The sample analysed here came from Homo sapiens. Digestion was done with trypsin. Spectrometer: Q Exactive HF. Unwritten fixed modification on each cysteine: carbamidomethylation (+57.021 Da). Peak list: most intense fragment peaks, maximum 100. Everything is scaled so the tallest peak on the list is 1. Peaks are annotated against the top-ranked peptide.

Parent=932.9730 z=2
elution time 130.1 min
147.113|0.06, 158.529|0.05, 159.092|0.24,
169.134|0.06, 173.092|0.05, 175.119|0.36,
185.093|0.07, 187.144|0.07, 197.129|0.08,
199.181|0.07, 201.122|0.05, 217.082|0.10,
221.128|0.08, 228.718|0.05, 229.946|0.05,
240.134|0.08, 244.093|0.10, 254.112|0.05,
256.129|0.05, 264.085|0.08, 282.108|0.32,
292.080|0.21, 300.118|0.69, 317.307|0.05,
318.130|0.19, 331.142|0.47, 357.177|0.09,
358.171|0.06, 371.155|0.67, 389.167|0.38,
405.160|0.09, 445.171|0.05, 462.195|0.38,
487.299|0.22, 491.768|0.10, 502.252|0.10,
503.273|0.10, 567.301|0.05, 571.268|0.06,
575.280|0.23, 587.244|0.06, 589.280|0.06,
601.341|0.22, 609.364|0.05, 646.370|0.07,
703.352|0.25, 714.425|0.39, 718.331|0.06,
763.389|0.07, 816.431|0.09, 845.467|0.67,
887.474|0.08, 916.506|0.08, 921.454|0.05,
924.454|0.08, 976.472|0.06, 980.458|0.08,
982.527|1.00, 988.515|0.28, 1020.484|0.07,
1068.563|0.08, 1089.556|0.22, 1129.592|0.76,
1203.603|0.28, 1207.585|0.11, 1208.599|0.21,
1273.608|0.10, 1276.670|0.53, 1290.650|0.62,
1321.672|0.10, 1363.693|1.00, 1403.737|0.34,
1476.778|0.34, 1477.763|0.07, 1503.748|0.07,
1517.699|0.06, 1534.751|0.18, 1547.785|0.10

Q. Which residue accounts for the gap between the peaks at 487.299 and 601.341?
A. The residue mass of asparagine (N) is 114.043, which matches the gap of 114.042.

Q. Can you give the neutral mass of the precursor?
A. (m/z − 1.00728) × 2 = 1863.931 Da.

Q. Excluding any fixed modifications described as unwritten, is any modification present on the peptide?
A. The answer is no.

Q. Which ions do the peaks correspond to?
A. y1 (175.119) | y5 (487.299) | y6 (601.341) | y7 (714.425) | y8 (845.467) | y9 (982.527) | y9++ (491.768) | y10 (1129.592) | y11 (1276.670) | y12 (1363.693) | y13 (1476.778) | b2 (217.082) | b3 (318.130) | b4 (389.167) | b5 (502.252) | b6 (589.280) | b9 (1020.484) | b13++ (718.331) | y15-NH3++ (816.431) | b3-H2O (300.118) | b4-H2O (371.155) | b6-H2O (571.268) | p-NH3++ (924.454) | int. TA (173.092) | int. LS (201.122)

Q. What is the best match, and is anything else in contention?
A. DTTALSFFHMLNGAALR
Chance of being right: 0.99
Lower-ranked matches: none

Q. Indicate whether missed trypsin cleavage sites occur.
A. Zero missed sites.

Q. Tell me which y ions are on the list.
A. y1, y5, y6, y7, y8, y9, y10, y11, y12 and y13.

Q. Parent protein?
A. Leucine-rich PPR motif-containing protein, mitochondrial (LRPPRC, P42704), residues 783 to 799.

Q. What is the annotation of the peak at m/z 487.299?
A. m/z 487.299 represents y5, namely the last 5 residues (GAALR), charge 1+.